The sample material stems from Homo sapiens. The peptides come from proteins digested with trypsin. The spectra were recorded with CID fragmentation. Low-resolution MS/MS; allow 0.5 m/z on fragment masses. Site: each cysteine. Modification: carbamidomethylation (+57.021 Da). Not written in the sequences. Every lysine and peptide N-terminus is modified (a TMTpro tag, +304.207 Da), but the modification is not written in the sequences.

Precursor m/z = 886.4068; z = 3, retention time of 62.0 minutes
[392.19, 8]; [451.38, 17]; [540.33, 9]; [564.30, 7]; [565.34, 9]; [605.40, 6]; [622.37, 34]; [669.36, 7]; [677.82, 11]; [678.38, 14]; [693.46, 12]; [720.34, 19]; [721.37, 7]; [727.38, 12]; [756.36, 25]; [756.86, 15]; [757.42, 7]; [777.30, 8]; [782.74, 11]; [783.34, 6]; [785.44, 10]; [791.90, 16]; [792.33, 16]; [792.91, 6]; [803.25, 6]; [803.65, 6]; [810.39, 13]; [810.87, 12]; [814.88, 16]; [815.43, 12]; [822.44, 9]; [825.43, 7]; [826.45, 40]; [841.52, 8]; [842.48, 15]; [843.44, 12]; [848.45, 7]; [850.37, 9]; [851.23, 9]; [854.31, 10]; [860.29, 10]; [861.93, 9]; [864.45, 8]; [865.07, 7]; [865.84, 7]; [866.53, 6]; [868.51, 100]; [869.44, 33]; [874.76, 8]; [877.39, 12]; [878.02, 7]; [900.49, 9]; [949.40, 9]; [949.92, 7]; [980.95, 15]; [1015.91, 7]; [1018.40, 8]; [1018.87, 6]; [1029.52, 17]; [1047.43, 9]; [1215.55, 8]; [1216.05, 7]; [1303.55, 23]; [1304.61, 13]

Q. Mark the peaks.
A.
b1	392.19
y1	451.38
b3	564.30
y2	565.34
y3-NH3	605.40
y3	622.37
y9++	677.82
b4	727.38
b11-H2O++	756.36
y4	785.44
b12++	814.88
b5	826.45
y5	900.49
b15++	1018.40
y6	1029.52
y15++ or b16++	1047.43
b9	1303.55
b9 iso1	1304.61

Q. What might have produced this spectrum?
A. SGDYVSCDDPEVEDYGNK
Conf.: almost certain
Next best: none